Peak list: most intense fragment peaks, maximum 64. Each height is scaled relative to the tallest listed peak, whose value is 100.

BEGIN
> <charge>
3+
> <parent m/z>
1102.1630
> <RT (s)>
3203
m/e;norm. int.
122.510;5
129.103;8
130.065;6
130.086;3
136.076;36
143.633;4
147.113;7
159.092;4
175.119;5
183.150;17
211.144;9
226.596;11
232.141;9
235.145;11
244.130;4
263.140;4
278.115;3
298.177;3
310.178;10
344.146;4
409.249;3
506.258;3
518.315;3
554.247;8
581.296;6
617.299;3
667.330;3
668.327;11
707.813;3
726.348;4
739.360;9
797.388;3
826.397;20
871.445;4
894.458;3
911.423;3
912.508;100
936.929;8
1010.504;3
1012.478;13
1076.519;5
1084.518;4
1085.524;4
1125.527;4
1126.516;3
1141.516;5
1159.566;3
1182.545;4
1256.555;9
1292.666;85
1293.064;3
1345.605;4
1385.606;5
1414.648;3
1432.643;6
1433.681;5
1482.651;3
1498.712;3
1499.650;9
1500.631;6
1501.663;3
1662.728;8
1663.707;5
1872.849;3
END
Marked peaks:
147.11 → y1+ +K
310.18 → y2+ +Y
409.25 → y3+ +V
581.30 → y5+ +GD
668.33 → y6+ +S
739.36 → y7+ +A
826.40 → y8+ +S
1012.48 → y9+ +W
1141.52 → y10+ +E
1256.56 → y11+ +N[Deamidated]
1385.61 → y12+ +E
1499.65 → y13+ +N
1872.85 → y16+ +PIY
936.93 → y16++
263.14 → b2+ +YV
506.26 → b4+ +DK
726.35 → b6+ +YG
797.39 → b7+ +A
911.42 → b8+ +N
1010.50 → b9+ +V
1125.53 → b10+ +D
1182.55 → b11+ +G
1345.61 → b12+ +Y
1432.64 → b13+ +S
129.10 → y1-H2O+
130.09 → y1-NH3+
1414.65 → b13-H2O+
707.81 → b13-H2O++
235.15 → a2+
298.18 → int. SPI
617.30 → int. PIYNE
136.08 → Imm-Y
159.09 → Imm-W
Interpretation: YVDKYGANVDGYSPIYNEN[Deamidated]EWSASGDVYK (prob. 0.98)
Modified residues: deamidation on N19; Molecular formula: C149H206N34O52; Calculated monoisotopic mass: 3303.4520 Da; Intensity explained: 40%; Cleavages seen: 22 of 28; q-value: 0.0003; Protein: Photosystem II 10 kDa polypeptide, chloroplastic (PSBR, P27202); Order not shown by the fragments: Y1-V2, D3-K4, Y5-G6, P14-Y16, G25-D26

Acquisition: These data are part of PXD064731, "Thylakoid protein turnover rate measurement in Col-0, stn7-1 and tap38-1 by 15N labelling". Sample from Arabidopsis thaliana. Sample conditions: strain: Col-0; genotype: wild type; treatment: 15N metabolic labelling. The protease used was trypsin. The peptide ions were fragmented by HCD; the mass spectrometer was Orbitrap Exploris 240.